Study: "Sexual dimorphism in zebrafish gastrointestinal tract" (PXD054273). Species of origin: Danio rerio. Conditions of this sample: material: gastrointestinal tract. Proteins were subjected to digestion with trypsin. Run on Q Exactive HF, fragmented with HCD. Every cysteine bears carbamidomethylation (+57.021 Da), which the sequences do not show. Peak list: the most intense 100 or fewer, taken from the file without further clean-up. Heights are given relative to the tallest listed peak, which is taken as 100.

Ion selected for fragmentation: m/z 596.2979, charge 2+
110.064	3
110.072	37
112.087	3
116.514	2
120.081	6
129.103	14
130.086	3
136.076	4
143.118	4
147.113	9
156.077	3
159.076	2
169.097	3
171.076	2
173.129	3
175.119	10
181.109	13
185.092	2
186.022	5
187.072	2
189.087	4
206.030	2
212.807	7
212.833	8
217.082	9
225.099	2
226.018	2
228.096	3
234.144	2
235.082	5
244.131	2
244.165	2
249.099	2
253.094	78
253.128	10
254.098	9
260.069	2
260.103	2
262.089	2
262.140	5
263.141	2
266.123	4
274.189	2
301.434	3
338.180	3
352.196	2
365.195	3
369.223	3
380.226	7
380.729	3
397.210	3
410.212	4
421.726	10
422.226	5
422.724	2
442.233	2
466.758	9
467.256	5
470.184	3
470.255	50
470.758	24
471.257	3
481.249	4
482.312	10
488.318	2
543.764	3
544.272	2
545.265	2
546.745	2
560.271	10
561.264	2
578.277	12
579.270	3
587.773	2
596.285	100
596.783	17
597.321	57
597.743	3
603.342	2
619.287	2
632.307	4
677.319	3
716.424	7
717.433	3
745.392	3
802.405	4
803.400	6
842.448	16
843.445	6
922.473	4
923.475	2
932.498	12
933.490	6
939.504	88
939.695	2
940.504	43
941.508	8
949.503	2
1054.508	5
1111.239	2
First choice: HDPPLSQNQR
ID confidence: near certain, 99%
Modifications: none
Elemental formula: C49H78N18O17
Calculated mass: 1190.5792 Da
Bonds covered: 6 of 9
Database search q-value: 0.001
From protein: Protein MON2 homolog (mon2, A0A8M9P6K6)
Residues: 841-850
Protein's organism: Danio rerio
Residues whose order the peaks leave open: S6-Q9
What each peak is:
* 110.072 = immonium H
* 112.087 = immonium R-NH3
* 175.119 = y1
* 225.099 = a2
* 235.082 = b2-H2O
* 253.094 = b2
* 254.098 = b2 isotope
* 421.726 = y7++
* 422.226 = y7++ isotope
* 422.724 = y7++ 2nd isotope
* 470.255 = y8++
* 470.758 = y8++ isotope
* 471.257 = y8++ 2nd isotope
* 587.773 = precursor-NH3++
* 632.307 = y5
* 745.392 = y6
* 842.448 = y7
* 843.445 = y7 isotope
* 922.473 = y8-NH3
* 923.475 = y8-NH3 isotope
* 939.504 = y8
* 940.504 = y8 isotope
* 941.508 = y8 2nd isotope
* 1054.508 = y9